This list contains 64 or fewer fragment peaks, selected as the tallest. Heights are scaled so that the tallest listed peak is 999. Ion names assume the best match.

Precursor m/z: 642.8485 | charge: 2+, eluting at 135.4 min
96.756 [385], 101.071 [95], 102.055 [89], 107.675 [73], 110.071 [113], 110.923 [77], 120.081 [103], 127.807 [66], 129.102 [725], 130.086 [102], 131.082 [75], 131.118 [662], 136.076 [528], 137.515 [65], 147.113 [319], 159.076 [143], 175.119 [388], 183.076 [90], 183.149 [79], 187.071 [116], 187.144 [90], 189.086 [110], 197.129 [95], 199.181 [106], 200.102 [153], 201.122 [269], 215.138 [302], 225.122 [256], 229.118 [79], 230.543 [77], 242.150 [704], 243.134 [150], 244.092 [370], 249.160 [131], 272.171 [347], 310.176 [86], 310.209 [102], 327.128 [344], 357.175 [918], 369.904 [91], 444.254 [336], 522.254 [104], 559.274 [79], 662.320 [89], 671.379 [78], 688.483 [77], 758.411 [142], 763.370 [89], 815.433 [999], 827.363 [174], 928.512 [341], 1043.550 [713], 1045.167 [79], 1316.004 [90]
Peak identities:
- y1, 175.119
- y2, 272.171
- y4, 444.254
- y6, 671.379
- y7, 758.411
- y8, 815.433
- y9, 928.512
- y10, 1043.550
- b2, 242.150
- b3, 357.175
- b2-NH3, 225.122
- internal DI-CO, 201.122
- internal DI, 229.118
- internal QD, 244.092
- imm Q, 101.071
Top hit: LQDIGSNIATPR - secure
Modifications: none | Formula: C54H93N17O19 | Calculated monoisotopic mass: 1283.6834 Da | Precursor mass error: -0.7 ppm | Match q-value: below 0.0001 | Measured neutral mass: 1283.682 Da | Order not shown by the fragments: L1-Q2, N7-I8, A9-T10

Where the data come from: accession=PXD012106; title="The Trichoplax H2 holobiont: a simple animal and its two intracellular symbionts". Sampled organism(s): Trichoplax sp. H2. Sample details: material: whole animals. The peptides result from digestion with trypsin. Data were collected with HCD fragmentation on Q Exactive.